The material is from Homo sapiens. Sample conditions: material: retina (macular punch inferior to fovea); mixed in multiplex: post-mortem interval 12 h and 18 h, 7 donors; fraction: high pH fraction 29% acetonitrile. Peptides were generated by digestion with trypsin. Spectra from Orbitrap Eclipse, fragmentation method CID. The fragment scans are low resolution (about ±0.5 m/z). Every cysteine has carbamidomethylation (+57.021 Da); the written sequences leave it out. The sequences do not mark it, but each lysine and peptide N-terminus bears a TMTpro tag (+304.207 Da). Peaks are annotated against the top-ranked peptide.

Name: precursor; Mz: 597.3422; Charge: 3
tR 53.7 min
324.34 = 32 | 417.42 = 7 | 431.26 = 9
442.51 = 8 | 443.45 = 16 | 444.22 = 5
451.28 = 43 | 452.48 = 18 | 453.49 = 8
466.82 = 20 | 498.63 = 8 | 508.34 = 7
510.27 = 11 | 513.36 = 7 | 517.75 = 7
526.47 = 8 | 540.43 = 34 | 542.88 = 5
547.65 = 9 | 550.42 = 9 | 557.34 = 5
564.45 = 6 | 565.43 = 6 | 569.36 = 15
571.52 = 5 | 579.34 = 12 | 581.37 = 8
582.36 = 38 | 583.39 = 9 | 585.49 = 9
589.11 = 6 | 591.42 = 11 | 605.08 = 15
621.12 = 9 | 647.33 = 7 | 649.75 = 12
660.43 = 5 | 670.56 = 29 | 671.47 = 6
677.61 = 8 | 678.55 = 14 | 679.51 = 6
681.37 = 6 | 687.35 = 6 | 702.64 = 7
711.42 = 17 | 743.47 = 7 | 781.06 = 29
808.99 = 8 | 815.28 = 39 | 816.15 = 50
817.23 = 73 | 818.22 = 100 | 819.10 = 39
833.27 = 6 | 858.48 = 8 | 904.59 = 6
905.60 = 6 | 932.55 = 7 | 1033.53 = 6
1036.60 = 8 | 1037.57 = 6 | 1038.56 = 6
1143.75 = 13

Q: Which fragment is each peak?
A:
* 324.34 = b3^2
* 431.26 = b5^2
* 451.28 = y1
* 452.48 = y1 M+1
* 466.82 = b6^2
* 540.43 = b7^2
* 582.36 = y2
* 583.39 = y2 M+1
* 591.42 = p-H2O^3
* 605.08 = b8^2
* 647.33 = b3
* 670.56 = b9^2
* 711.42 = y3
* 858.48 = y4
* 932.55 = b6
* 1143.75 = y7

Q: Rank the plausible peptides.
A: RADTLAFEMK
Match confidence: very strong, 99%
Close rivals: none close

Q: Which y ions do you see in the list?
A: y1, y2, y3, y4 and y7.